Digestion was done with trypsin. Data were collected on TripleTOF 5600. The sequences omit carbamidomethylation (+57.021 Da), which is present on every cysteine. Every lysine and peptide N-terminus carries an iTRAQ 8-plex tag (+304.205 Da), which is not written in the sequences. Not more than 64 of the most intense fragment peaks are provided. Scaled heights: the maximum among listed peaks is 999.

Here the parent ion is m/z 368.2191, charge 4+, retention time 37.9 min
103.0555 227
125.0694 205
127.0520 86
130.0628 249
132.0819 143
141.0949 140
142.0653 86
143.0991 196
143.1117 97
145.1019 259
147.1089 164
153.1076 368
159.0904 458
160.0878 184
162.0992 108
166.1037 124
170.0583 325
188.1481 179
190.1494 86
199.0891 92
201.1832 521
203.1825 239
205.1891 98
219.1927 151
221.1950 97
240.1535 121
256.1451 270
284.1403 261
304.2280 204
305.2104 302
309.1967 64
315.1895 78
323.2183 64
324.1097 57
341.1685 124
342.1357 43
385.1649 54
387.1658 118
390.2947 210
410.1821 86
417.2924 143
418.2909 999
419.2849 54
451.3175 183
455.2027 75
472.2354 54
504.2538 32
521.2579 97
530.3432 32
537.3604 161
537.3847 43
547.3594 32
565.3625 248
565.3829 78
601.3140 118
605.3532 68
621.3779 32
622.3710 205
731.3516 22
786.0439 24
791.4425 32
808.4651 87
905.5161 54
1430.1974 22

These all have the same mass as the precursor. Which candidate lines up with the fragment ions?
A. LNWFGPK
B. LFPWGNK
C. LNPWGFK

Candidate B. Compare the matched b and y ions: 2 for A, 6 for B and 2 for C.

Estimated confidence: 90%
Assigned peaks: y1+ at 451.3175, y3+ at 622.3710, y4+ at 808.4651, b1+ at 418.2909, b2+ at 565.3625, b5+ at 905.5161, y3-NH3+ at 605.3532, y4-NH3+ at 791.4425, b2-H2O+ at 547.3594, a1+ at 390.2947, a2+ at 537.3604, internal-PWGN at 455.2027, W immonium at 159.0904, tag ion at 305.2104